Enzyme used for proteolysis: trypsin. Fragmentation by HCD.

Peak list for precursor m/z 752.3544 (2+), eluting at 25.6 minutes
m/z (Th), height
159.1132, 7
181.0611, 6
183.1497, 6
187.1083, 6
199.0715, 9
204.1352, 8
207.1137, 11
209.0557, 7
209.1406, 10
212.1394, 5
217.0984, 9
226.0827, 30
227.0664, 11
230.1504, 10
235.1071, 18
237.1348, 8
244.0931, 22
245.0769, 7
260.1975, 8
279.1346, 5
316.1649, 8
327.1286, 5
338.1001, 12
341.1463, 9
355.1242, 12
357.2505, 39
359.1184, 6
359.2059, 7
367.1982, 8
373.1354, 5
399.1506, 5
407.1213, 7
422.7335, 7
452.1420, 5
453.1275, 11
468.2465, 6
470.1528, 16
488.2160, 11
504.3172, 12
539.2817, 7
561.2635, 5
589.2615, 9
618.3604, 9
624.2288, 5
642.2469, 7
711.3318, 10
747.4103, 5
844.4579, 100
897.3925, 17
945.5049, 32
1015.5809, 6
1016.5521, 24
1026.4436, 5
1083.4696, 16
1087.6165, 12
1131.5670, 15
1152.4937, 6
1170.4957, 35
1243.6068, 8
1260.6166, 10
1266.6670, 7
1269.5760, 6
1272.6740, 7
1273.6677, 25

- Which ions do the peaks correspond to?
  y2+	260.20
y3+	357.25
y4+	504.32
y5+	618.36
y6+	747.41
y7+	844.46
y7++	422.73
y8+	945.50
y9+	1016.55
y10+	1131.57
y11+	1260.62
b2+	244.09
b3+	373.14
b2-H2O+	226.08
b2-NH3+	227.07
b3-H2O+	355.12
b4-H2O+	470.15
b6-H2O+	642.25
internal-ED	245.08
internal-PEN	341.15
internal-NED	359.12
internal-PENF	488.22

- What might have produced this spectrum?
  1) ENEDATPENFPIK	very high

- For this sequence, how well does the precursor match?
  By calculation the m/z is 752.3517, which means an error of +3.6 ppm.

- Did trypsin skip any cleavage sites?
  No, none.

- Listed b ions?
  b2 and b3.